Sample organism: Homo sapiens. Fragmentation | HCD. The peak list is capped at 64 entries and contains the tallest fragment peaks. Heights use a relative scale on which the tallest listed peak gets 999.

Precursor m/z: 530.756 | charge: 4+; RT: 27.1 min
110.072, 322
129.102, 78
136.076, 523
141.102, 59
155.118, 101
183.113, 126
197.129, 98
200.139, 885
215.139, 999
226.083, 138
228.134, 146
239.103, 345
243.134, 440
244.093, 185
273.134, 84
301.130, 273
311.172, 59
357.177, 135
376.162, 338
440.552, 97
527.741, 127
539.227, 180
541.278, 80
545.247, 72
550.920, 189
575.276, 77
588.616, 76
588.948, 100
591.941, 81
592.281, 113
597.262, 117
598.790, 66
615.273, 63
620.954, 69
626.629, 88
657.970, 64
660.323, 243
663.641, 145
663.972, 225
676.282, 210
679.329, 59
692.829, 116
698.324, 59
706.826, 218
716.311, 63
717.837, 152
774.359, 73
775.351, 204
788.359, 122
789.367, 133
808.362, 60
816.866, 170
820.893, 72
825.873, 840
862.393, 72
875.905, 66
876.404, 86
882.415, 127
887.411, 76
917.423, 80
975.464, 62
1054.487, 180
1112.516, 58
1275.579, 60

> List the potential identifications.
LENITDDHKHQIHYHYG (99%)

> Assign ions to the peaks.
[(110.07, "immonium H"), (136.08, "immonium Y"), (200.14, "internal NI-CO"), (215.14, "a2"), (226.08, "internal EN-H2O"), (228.13, "internal NI"), (239.10, "y2"), (243.13, "b2"), (244.09, "internal EN"), (273.13, "internal HY-CO"), (301.13, "internal HY"), (357.18, "b3"), (376.16, "y3"), (440.55, "y10+++"), (527.74, "y8++"), (539.23, "y4"), (550.92, "y13+++"), (588.62, "y14+++"), (588.95, "y14+++ 13C"), (626.63, "y15+++"), (660.32, "y10++"), (676.28, "y5"), (717.84, "y11++"), (775.35, "y12++"), (789.37, "y6"), (816.87, "y13-H2O++"), (825.87, "y13++"), (882.42, "y14++"), (917.42, "y7"), (1054.49, "y8")]

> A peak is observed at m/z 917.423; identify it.
mz=917.423; ion=y7; description=the last 7 residues (QIHYHYG), charge 1+

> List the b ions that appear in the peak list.
b2 and b3.

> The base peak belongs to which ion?
For m/z 215.139, the assignment is a2: the first 2 residues (LE), charge 1+, minus CO.

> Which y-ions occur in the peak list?
y2, y3, y4, y5, y6, y7, y8, y10, y11, y12, y13, y14 and y15.